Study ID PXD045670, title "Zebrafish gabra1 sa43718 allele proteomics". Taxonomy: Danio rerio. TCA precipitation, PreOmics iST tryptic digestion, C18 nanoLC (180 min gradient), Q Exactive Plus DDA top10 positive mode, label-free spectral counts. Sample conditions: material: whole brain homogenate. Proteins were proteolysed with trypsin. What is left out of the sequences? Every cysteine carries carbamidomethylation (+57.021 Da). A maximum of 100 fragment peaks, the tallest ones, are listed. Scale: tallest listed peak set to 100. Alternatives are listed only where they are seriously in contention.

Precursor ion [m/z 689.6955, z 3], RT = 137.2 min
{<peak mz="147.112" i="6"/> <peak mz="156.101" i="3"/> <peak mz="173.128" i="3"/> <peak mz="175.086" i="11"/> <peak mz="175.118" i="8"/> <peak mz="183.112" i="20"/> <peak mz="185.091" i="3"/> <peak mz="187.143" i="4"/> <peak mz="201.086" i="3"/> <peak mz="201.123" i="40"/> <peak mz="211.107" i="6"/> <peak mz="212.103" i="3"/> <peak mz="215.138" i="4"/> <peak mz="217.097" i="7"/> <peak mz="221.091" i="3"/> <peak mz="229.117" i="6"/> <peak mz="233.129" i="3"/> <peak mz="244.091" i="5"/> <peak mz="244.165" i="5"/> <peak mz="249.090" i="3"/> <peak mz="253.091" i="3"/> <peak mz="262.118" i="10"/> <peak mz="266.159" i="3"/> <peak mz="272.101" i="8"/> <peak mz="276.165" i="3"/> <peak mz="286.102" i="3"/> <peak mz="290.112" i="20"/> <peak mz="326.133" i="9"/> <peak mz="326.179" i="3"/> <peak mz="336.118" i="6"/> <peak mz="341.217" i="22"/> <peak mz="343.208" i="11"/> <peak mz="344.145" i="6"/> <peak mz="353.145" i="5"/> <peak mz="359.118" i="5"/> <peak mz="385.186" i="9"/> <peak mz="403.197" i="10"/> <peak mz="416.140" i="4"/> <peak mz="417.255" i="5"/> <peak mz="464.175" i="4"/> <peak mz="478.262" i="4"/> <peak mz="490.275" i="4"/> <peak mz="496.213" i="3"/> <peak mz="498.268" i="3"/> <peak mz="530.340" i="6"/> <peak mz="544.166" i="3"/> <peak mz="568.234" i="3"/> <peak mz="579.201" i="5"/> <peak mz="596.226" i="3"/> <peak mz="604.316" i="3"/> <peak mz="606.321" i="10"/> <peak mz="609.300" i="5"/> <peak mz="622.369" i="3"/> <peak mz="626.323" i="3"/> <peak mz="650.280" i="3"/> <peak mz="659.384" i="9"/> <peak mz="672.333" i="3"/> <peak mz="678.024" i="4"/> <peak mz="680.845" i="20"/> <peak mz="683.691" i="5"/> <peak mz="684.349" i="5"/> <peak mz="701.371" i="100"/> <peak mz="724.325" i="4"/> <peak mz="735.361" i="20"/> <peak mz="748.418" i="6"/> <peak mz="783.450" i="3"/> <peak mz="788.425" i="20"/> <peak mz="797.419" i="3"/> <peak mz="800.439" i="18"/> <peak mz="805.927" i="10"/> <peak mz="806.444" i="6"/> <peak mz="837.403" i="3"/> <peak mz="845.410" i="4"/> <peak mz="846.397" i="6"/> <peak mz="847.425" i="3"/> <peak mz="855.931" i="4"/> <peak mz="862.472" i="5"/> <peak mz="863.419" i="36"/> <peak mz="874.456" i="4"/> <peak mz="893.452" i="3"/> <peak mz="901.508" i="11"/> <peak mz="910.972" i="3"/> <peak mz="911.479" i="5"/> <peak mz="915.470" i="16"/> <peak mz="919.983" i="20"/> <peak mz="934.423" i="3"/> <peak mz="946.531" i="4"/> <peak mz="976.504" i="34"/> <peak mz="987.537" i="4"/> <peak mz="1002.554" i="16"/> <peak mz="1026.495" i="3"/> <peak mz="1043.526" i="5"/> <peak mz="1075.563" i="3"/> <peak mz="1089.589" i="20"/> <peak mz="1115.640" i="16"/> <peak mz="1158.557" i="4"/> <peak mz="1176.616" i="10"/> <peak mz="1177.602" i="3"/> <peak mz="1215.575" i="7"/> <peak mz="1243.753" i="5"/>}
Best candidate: EVDLDDHKLTLEELNRK
P(correct): 99%
Other candidates: none close
Modifications: none; Chemical formula: C88H147N25O32; Explained intensity: 26%; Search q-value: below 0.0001; Organism: Danio rerio; Measured neutral mass: 2066.065 Da; Residues whose order the peaks leave open: E1-V2, D6-H7, N15-R16
Ion assignments:
147.112: y1
417.255: y3
530.340: y4
659.384: y5
788.425: y6
901.508: y7
1002.554: y8
1115.640: y9
622.369: y10(2+)
748.418: y12(2+)
805.927: y13(2+)
862.472: y14(2+)
919.983: y15(2+)
229.117: b2
344.145: b3
797.419: y13-17(2+)
910.972: y15-18(2+)
911.479: y15-17(2+)
211.107: b2-18
326.133: b3-18
934.423: b8-18
201.123: a2
683.691: precursor-18(3+)
496.213: internal DDHK